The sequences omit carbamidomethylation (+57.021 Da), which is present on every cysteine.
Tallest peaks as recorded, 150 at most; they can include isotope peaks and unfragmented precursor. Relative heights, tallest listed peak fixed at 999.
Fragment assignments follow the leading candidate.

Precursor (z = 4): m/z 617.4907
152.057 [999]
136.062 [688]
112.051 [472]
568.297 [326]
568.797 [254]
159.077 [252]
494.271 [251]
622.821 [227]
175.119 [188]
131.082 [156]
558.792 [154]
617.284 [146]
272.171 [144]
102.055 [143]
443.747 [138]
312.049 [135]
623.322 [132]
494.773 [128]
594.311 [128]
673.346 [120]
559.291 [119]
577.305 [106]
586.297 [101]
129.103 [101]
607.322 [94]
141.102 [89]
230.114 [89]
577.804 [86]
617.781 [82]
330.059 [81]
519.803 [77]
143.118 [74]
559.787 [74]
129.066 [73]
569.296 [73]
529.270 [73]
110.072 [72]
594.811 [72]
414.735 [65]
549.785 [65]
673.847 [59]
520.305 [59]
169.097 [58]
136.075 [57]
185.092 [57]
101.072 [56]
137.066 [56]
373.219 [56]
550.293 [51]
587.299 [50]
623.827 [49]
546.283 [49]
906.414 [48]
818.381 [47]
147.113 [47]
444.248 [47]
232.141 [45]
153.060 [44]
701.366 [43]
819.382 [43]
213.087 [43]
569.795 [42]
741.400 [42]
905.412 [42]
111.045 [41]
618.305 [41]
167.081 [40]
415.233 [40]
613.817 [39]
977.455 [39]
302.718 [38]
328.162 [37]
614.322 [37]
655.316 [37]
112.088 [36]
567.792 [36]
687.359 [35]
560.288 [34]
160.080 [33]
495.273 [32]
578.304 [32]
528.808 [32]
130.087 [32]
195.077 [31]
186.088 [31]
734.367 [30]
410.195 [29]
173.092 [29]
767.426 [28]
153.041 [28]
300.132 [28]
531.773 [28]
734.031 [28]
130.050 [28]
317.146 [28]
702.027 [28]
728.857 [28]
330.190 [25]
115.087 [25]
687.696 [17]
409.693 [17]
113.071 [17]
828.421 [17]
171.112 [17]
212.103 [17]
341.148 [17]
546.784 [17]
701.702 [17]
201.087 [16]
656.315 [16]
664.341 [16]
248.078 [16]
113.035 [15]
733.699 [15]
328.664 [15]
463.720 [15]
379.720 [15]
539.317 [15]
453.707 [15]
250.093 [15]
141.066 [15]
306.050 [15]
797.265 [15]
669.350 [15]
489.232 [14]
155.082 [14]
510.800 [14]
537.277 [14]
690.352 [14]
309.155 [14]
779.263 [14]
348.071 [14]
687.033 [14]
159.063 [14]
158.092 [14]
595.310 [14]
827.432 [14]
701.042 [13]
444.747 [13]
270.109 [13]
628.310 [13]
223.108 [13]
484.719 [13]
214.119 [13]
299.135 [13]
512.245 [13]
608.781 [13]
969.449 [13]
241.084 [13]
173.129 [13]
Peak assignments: y1 175.119; y3 373.219; y7^2 379.720; y9^2 443.747; y10^2 494.271; y11^2 558.792; y12^2 594.311; y13^2 622.821; y14^2 673.346; b2 129.066; b3 186.088; b4 300.132; y7-NH3 741.400; y11-H2O^2 549.785; y13-H2O^2 613.817; y14-H2O^2 664.341; y15-H2O^2 728.857; a2 101.072; a3 158.092; internal TGA-H2O 212.103; internal TGA 230.114; imm(E) 102.055; imm(R-NH3) 112.088; y9^2+i 444.248; y9^2+2i 444.747; y10^2+i 494.773; y10^2+2i 495.273; y11^2+i 559.291; y12^2+i 594.811; y12^2+2i 595.310; y13-H2O^2+i 614.322; y13^2+i 623.322; y13^2+2i 623.827; y14^2+i 673.847
ID: AGGNS[+79.9663]S[+79.9663]DDEETGAETGAGTARPTR (65%); else AGGNS[+79.9663]SDDEET[+79.9663]GAETGAGTARPTR (20%); else AGGNSS[+79.9663]DDEET[+79.9663]GAETGAGTARPTR (15%)
The site of the modification is ambiguous.
Precursor neutral mass: 2465.934 Da

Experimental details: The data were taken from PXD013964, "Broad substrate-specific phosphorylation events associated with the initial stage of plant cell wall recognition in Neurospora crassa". Sample organism: Neurospora crassa. Experimental condition: strain: FGSC 2489; genotype: wild type; medium: Vogel's salts, pre-grown on 2% sucrose; treatment: D-glucose; dose: 2 mM; time: 2 minute; extract: IMAC phosphopeptide enrichment. Protease for the digest: trypsin. Analysis was carried out on Q Exactive.